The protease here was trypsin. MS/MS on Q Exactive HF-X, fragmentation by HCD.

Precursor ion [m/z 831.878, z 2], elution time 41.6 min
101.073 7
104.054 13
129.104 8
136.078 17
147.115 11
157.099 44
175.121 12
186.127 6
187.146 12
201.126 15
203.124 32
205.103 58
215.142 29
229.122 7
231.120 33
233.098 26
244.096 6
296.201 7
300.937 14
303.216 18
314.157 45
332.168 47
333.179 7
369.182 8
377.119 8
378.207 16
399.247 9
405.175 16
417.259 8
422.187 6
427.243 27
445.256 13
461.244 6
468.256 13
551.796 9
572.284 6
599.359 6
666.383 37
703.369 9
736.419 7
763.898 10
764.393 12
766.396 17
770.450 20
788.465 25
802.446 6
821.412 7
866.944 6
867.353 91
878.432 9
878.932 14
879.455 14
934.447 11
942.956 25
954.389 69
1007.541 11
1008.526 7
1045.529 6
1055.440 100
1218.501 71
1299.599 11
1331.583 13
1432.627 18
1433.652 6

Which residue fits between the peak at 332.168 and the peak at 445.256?
Between the peaks lies a gap of 113.088, matching leucine or isoleucine (L/I), for which the residue mass is 113.084.

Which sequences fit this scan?
MVTLYTSPSC[Carbamidomethyl]TSC[Carbamidomethyl]R [0.99]

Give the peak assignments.
104.054 imm(M); 136.078 imm(Y); 175.121 y1; 187.146 internal TL-CO; 201.126 internal VT; 203.124 a2; 215.142 internal TL; 231.120 b2; 314.157 b3-H2O; 332.168 b3; 378.207 internal TLY; 417.259 a4; 422.187 y3; 427.243 b4-H2O; 445.256 b4; 867.353 y7; 954.389 y8; 1055.440 y9; 1218.501 y10; 1331.583 y11; 1432.627 y12

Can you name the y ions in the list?
y1, y3, y7, y8, y9, y10, y11 and y12.

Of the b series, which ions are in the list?
b2, b3 and b4.